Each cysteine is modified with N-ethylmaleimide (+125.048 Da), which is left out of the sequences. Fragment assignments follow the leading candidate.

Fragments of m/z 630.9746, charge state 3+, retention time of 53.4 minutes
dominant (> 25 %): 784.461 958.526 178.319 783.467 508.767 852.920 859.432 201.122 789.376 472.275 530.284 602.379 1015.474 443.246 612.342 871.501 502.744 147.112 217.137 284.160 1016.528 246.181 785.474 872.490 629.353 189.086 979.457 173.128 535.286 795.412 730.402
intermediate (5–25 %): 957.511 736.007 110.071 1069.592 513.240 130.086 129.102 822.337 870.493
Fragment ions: 110.071 is imm. H, 530.284 is y4, 535.286 is y9++, 629.353 is y5, 730.402 is y6, 795.412 is y14++, 822.337 is b8, 852.920 is y15++, 859.432 is y7, 1069.592 is y9
Putative IDs:
#1 GEDGPTHQPIETVAHFR (prob. 0.90)
PTMs: none; Chemical formula: C82H123N25O27; Calculated mass: 1889.9020 Da; Mass error: -0.0 ppm; Matched intensity: 21%; Bond coverage: 7 of 16; Observed mass: 1889.902 Da; Cleavage: one end was not made by the enzyme; Order not shown by the fragments: G1-E2, G4-Q8, P9-I10, A14-R17

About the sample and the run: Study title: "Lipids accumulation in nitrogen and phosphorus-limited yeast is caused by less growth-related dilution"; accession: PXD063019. Organisms in this study: Yarrowia lipolytica and Rhodotorula toruloides. Sample conditions: strain: IFO0880; material: cells; method: label-free data-dependent acquisition, Orbitrap Fusion Lumos. Proteolysis: trypsin. The experiment used HCD for fragmentation.